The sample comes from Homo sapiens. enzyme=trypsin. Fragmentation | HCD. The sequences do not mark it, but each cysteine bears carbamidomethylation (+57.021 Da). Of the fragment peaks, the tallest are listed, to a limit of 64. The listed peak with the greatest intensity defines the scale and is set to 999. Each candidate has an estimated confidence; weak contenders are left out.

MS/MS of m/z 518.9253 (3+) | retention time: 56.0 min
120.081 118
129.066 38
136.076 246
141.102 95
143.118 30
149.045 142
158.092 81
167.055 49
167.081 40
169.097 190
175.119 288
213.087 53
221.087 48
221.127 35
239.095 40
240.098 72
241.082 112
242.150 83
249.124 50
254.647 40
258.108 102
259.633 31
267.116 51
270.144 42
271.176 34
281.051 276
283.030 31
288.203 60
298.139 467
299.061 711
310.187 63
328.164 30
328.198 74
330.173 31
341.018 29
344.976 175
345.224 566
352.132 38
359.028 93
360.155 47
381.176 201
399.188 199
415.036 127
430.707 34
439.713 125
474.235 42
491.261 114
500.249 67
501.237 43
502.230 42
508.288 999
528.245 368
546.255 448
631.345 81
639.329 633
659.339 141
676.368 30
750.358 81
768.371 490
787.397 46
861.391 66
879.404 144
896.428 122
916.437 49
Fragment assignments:
y1 +R: 175.12
y2 +L: 288.20
y3 +G: 345.22
y4 +Y: 508.29
y4^2: 254.65
y5 +M: 639.33
y6 +E: 768.37
y7 +Q: 896.43
b2 +PA: 169.10
b3 +E: 298.14
b4 +T: 399.19
b5 +F: 546.26
b6 +L: 659.34
b7 +Q: 787.40
b8 +E: 916.44
y1-NH3: 158.09
y2-NH3: 271.18
y3-NH3: 328.20
y4-NH3: 491.26
y6-H2O: 750.36
y7-NH3: 879.40
y7-H2O^2: 439.71
b4-H2O: 381.18
b5-H2O: 528.25
a2: 141.10
a3: 270.14
a6: 631.35
int(TF-CO): 221.13
int(QE-H2O): 240.10
int(LQ): 242.15
int(TF): 249.12
int(QE): 258.11
int(MYG): 352.13
int(LQEM): 502.23
imm F: 120.08
imm Y: 136.08
Proposed peptide: PAETFLQEMYGLR (prob. 99%)
Formula: C70H107N17O21S | Calculated mass: 1553.7548 Da | Source protein: Trafficking kinesin-binding protein 2 (TRAK2, O60296) | Measured neutral mass: 1553.754 Da